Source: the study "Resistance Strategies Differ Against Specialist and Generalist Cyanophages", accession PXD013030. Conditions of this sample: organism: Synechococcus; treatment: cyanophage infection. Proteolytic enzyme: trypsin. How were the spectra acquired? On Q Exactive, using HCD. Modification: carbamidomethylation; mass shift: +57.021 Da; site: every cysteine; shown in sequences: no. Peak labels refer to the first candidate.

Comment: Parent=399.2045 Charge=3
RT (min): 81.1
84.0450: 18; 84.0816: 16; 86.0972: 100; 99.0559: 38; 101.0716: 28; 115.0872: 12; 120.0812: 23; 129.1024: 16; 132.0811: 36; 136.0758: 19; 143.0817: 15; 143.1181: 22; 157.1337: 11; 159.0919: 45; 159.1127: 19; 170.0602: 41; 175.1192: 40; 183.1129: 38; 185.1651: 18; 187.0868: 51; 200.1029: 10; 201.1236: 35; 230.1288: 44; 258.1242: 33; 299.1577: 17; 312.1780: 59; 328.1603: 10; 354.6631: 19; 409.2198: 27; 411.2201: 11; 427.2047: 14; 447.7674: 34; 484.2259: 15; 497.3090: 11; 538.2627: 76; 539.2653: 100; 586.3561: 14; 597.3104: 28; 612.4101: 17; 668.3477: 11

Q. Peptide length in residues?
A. 11 residues.

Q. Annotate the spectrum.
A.
175.1192  y1
312.1780  y2
427.2047  y3
597.3104  y5
299.1577  y5 2+
668.3477  y6
200.1029  int AAG
84.0450  immonium Q-NH3
86.0972  immonium L/I
101.0716  immonium Q
159.0919  immonium W

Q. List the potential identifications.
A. WQAAAAGLDHR
Confidence in the match: high

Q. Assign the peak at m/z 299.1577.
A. m/z 299.1577 is labelled y5 2+, which refers to the last 5 residues (GLDHR), charge 2+.